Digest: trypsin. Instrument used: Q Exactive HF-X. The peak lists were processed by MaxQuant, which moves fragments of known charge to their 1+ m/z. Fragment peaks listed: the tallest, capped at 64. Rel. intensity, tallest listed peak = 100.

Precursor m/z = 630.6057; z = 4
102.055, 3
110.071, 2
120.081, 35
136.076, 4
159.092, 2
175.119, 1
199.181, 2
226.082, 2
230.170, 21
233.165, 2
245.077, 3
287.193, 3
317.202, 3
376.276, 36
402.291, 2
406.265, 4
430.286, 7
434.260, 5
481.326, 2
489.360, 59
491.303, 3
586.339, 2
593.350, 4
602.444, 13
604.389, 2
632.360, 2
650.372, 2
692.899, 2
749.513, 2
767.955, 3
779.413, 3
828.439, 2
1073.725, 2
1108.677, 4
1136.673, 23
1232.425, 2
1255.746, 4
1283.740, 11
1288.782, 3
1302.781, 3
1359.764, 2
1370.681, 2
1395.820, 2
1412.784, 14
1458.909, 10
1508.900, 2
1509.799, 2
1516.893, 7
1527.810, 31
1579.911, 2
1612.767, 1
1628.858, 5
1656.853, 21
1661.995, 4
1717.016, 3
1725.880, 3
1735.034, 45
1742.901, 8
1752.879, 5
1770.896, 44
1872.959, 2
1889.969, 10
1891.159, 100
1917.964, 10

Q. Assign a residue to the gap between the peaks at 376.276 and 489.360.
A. Gap of 113.084 observed, consistent with residue mass 113.084 for leucine or isoleucine (L/I).

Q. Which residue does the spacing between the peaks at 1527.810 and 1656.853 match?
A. Observed 129.043, residue mass 129.043, matched to glutamate (E).

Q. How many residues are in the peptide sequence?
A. Peptide length = 15 residues.

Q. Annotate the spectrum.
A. 102.06 = Imm-E, 120.08 = Imm-F, 136.08 = Imm-Y, 230.17 = whole tag, 245.08 = internal-ED, 317.20 = b1, 376.28 = y1, 402.29 = a2, 430.29 = b2, 489.36 = y2, 593.35 = b3, 602.44 = y3, 632.36 = b4-H2O, 650.37 = b4, 749.51 = y4, 779.41 = b5, 1108.68 = a6, 1136.67 = b6, 1255.75 = a7, 1283.74 = b7, 1412.78 = b8, 1509.80 = b9-H2O, 1527.81 = b9, 1628.86 = a10, 1656.85 = b10, 1742.90 = a11, 1752.88 = b11-H2O, 1770.90 = b11, 1889.97 = a12, 1917.96 = b12

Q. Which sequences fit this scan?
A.
1. [TMT6plex]-SIYGEK[TMT6plex]FEDENFILK[TMT6plex] - confident, 99%